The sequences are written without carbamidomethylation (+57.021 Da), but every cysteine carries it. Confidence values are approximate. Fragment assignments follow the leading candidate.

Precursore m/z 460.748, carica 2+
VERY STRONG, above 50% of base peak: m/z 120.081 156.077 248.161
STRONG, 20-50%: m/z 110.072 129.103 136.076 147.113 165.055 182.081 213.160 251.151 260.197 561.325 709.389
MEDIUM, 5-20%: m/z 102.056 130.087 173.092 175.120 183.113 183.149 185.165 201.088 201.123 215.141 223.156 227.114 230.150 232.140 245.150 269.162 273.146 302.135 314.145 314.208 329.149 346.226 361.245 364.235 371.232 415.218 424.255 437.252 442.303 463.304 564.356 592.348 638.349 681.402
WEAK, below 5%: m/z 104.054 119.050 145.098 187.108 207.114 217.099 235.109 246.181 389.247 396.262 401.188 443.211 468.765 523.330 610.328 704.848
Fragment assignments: y1 = 182.081, y2 = 329.149, b2 = 251.151, b3 = 364.235, b4 = 463.304, b5 = 592.348, b3-H2O = 346.226, a2 = 223.156, a5 = 564.356, imm. E = 102.056, imm. H = 110.072, imm. F = 120.081, imm. Y = 136.076
Sequence: HLLVEFY
Posterior probability: 0.95
Mods: none; Molecular formula: C46H65N9O11; Monoisotopic mass: 919.4804 Da; Explained intensity: 35%; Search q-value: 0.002; Protein's organism: Gallus gallus

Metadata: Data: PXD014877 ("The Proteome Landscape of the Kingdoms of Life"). Sample details: organism: Gallus gallus; fraction: high-pH fraction 7. Proteolysis was carried out with trypsin. Which instrument and fragmentation? Q Exactive and HCD.